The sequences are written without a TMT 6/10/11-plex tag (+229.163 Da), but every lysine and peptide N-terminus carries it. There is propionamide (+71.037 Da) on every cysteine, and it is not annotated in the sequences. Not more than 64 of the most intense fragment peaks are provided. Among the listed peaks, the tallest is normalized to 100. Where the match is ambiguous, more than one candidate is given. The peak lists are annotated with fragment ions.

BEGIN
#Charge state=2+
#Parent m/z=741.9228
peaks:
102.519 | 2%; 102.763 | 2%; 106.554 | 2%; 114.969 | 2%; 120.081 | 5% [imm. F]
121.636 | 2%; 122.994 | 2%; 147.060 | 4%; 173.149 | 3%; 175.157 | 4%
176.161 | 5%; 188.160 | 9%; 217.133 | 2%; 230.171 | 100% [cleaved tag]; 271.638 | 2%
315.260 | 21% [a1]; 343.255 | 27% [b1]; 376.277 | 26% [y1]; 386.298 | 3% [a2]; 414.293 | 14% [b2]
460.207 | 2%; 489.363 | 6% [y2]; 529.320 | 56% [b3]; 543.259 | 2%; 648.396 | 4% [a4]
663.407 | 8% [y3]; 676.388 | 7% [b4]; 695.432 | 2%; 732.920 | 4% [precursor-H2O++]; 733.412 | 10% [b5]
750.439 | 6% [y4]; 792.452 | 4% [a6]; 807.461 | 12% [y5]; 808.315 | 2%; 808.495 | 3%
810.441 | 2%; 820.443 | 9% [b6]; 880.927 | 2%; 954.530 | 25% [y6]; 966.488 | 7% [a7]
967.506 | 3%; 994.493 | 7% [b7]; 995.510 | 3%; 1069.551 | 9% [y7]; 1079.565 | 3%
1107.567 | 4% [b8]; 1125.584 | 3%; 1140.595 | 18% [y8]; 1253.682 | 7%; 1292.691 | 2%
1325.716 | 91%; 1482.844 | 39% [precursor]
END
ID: LADFGSCLK
Assignment confidence: 99%
Other contenders: -
Modified residues: only the fixed ones
Elemental formula: C61[13C]8H113N13[15N]2O18S
Precursor mass error: -0.5 ppm
Matched intensity: 72%
Bonds covered: 8 of 8
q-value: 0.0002
Measured neutral mass: 1481.831 Da
Stretches of unproven order: none

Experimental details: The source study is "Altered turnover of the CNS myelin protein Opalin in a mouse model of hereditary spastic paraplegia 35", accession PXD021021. Sample source (organism): Mus musculus. The sample: material: brain myelin; mixed conditions: wild type and FA2H knockout at 6, 13 and 17 months. The protease here was trypsin. Data acquired on LTQ Orbitrap Velos. The software merged each recognised isotope cluster into one peak at charge 1.